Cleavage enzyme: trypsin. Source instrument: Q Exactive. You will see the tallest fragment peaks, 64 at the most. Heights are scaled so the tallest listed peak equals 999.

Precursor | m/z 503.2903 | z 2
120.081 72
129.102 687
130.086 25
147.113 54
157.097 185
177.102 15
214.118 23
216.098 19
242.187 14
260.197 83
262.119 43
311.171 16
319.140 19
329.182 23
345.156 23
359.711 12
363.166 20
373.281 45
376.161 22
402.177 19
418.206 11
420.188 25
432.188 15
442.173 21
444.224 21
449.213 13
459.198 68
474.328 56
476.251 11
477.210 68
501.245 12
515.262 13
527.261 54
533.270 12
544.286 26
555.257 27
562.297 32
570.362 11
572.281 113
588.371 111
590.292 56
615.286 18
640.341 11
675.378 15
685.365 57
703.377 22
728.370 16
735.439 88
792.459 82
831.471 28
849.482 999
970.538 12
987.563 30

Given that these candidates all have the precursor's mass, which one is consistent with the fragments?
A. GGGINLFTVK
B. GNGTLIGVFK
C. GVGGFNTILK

GVGGFNTILK, option C. b and y ions matched in the spectrum: 1 for A, 1 for B and 11 for C.

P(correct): 0.99
Peak assignments:
849.482 → y8
129.102 → a2
157.097 → b2
588.371 → y5
735.439 → y6
260.197 → y2
792.459 → y7
120.081 → Imm-F
474.328 → y4
147.113 → y1
373.281 → y3
262.119 → internal-FN
831.471 → y8-18
420.188 → internal-GFNT
130.086 → y1-17
345.156 → internal-FNT-18
214.118 → b3
329.182 → internal-NTI
376.161 → internal-GGFN
363.166 → internal-FNT
319.140 → internal-GFN
216.098 → internal-NT
615.286 → b7-18
311.171 → internal-NTI-18
728.370 → b8-18
242.187 → y2-18
359.711 → y6-17^2
476.251 → internal-FNTI
570.362 → y5-18
418.206 → b5